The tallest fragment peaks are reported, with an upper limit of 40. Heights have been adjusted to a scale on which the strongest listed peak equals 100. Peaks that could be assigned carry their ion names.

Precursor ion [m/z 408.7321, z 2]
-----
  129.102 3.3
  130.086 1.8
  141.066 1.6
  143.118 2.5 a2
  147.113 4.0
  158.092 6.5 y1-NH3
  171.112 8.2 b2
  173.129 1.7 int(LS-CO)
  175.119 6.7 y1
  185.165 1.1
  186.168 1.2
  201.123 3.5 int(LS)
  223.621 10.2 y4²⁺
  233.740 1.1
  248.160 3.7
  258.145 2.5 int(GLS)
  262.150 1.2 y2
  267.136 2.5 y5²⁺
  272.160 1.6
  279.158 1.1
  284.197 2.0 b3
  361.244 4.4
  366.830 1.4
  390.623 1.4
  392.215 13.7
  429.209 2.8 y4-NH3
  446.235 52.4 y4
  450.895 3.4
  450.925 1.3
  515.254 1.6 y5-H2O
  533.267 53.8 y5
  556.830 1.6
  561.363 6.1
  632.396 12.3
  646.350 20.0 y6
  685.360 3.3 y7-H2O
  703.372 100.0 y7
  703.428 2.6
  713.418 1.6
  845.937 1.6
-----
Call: IGLSPSSR, probability 99%
PTMs: none; Molecular formula: C34H61N11O12; Theoretical neutral mass: 815.4501 Da; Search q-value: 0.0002; Precursor neutral mass: 815.450 Da; Order taken from the database: P5-S6

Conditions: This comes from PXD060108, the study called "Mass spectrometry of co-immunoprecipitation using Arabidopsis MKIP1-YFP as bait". Sample origin: Arabidopsis thaliana. The sample: strain: Col-0; extract: anti-YFP co-immunoprecipitate. Digestion: trypsin. The spectra were recorded on Q Exactive. Fragments with a clear isotope pattern were recalculated as singly charged ions.